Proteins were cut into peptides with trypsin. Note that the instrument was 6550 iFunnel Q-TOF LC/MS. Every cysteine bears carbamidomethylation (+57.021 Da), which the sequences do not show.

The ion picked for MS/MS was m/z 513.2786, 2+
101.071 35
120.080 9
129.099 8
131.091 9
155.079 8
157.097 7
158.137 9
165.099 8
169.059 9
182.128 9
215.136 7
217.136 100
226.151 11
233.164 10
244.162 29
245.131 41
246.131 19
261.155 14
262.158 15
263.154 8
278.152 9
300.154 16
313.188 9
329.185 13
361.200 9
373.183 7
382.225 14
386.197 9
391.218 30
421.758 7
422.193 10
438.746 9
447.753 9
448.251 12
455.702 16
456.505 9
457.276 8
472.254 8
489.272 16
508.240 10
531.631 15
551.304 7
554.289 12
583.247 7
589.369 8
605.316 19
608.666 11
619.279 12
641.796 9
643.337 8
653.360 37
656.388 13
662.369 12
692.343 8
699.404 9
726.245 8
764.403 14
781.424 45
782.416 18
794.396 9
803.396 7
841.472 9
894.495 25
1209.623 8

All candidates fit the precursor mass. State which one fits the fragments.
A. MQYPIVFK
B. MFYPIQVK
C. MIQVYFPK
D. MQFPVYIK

MIQVYFPK, listed as C.

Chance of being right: 0.99
Peak identities: Imm-Q = 101.071 | Imm-F = 120.080 | a2 = 217.136 | y2-H2O = 226.151 | y2 = 244.162 | b2 = 245.131 | b3 = 373.183 | y6++ = 391.218 | y7++ = 447.753 | b4 = 472.254 | y4 = 554.289 | y5 = 653.360 | y6-NH3 = 764.403 | y6 = 781.424 | y7 = 894.495